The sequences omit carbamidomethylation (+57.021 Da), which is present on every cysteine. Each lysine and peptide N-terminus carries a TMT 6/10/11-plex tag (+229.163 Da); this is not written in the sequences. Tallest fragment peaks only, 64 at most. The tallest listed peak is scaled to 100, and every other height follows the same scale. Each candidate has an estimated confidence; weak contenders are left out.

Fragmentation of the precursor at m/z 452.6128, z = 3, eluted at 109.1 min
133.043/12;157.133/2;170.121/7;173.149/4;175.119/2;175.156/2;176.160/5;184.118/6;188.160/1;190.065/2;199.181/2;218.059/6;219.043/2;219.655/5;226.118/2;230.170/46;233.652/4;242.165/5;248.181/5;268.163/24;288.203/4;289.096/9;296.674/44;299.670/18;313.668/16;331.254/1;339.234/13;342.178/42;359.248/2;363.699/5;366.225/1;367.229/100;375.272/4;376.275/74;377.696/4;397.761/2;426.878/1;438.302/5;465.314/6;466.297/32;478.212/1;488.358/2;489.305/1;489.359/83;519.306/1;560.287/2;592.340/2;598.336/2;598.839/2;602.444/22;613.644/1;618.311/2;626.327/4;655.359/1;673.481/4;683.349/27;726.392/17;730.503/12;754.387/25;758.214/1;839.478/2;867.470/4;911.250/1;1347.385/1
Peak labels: y1 +K = 376.28 | y2 +L = 489.36 | y3 +L = 602.44 | y4 +A = 673.48 | y5 +G = 730.50 | b1 +H = 367.23 | b1^2 = 184.12 | b2 +V = 466.30 | b2^2 = 233.65 | b3 +C = 626.33 | b3^2 = 313.67 | b4 +G = 683.35 | b4^2 = 342.18 | b5 +A = 754.39 | b5^2 = 377.70 | b6 +L = 867.47 | y1-17 = 359.25 | a1 = 339.23 | a2 = 438.30 | a3 = 598.34 | a5 = 726.39 | a6 = 839.48 | internal CG-28 = 190.07 | internal CG = 218.06 | internal CGA = 289.10 | Imm-C(cam) = 133.04 | whole tag = 230.17
Candidates: {"HVCGALLK": 0.99}
Elemental formula: C55[13C]8H108N14[15N]2O14S
Share of listed intensity explained: 77%
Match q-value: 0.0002
Protein: Afamin (AFM, P43652)
Protein positions: 222-229
Residues whose order the peaks leave open: none

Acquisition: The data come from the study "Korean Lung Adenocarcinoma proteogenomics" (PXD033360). Taxonomy: Homo sapiens. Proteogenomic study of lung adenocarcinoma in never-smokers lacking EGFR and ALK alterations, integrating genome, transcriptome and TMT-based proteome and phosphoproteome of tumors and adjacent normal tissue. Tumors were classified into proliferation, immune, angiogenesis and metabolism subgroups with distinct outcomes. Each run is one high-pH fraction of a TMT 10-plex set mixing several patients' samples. Sample details: material: lung tissue; clinical group: never-smoker lung adenocarcinoma without EGFR or ALK alteration; extract: tryptic peptides, high-pH reversed-phase fraction, global proteome; fraction: 17. Digestion protease: trypsin. These are HCD spectra acquired on Q Exactive.